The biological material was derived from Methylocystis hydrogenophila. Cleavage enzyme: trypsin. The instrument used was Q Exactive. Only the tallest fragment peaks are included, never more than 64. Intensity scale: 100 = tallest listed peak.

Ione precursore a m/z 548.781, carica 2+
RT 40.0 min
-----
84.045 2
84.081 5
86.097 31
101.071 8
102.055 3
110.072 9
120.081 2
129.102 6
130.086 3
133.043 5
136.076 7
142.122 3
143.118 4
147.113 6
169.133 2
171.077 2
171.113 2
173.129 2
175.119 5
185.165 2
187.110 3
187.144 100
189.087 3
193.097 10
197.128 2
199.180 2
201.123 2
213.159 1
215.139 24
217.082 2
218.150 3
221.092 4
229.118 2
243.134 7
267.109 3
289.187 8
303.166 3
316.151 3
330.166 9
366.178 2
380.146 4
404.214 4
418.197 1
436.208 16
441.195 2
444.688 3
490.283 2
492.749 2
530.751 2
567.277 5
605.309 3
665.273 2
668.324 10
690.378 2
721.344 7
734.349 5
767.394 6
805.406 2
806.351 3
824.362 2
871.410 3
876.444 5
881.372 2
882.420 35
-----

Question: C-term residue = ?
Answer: K, lysine.

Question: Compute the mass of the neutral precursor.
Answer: In daltons, 1095.547, from (m/z − 1.00728) × 2.

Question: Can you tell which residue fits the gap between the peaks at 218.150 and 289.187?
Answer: The peaks are 71.037 apart, matching alanine (A) with residue mass 71.037.

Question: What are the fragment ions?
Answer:
* 84.08 = imm K-17
* 86.10 = imm L/I
* 129.10 = y(1)-18
* 130.09 = y(1)-17
* 136.08 = imm Y
* 147.11 = y(1)
* 187.14 = a(2)
* 197.13 = b(2)-18
* 201.12 = y(2)-17
* 215.14 = b(2)
* 218.15 = y(2)
* 229.12 = internal-ID
* 289.19 = y(3)
* 316.15 = internal-DVT
* 330.17 = b(3)
* 380.15 = internal-TYD
* 404.21 = y(4)
* 567.28 = y(5)
* 668.32 = y(6)
* 767.39 = y(7)
* 882.42 = y(8)

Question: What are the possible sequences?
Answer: TIDVTYDAAK
Reliability: 99%
Lower-ranked matches: n/a
Probable second peptide in the scan: LLHEDMAIR (2+), giving y(1) 175.12, y(4) 490.28, y(5) 605.31, y(6) 734.35, y(7) 871.41